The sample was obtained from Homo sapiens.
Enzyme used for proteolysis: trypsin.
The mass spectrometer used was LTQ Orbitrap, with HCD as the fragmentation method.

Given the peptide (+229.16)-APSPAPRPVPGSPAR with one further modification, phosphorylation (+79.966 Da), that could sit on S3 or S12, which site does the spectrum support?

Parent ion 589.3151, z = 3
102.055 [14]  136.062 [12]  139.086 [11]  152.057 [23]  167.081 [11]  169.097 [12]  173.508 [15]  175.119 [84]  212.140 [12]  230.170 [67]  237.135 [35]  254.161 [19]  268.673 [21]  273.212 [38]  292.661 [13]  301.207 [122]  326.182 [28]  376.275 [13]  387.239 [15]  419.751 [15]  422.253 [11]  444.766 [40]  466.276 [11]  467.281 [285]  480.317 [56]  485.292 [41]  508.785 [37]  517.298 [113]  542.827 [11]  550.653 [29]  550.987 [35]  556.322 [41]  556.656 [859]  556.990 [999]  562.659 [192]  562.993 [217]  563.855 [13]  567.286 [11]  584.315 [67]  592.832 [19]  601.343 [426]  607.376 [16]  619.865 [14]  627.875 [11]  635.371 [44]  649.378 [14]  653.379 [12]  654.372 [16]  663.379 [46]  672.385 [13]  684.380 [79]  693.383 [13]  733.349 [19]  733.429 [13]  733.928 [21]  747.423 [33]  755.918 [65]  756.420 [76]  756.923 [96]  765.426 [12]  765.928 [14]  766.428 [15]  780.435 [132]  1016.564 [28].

The peptide is (+229.16)-APS(+79.97)PAPRPVPGSPAR, with the modification on S3. Agreement with y10++ at 517.298, y12++ at 601.343 and y8+ at 780.435 is found for S3 but not for S12.

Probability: 99%
Peak labels:
  169.097 int(PA)
  175.119 y1+
  230.170 cleaved tag
  254.161 int(PR)
  273.212 a1+
  292.661 y6++
  301.207 b1+
  326.182 y3-NH3+
  422.253 int(PAPR)
  444.766 b7-H3PO4++
  467.281 b3-H3PO4+
  508.785 y10-NH3++
  517.298 y10++
  542.827 b9-H3PO4++
  556.656 prec-H3PO4+++
  556.990 prec-H3PO4+++ isotope
  567.286 y6-NH3+
  584.315 y6+
  592.832 y12-NH3++
  601.343 y12++
  619.865 b11-H3PO4++
  635.371 b5-H3PO4+
  663.379 b12-H3PO4++
  684.380 y14-H3PO4++
  733.349 b5+
  747.423 b14-H3PO4++
  780.435 y8+
  1016.564 y10-NH3+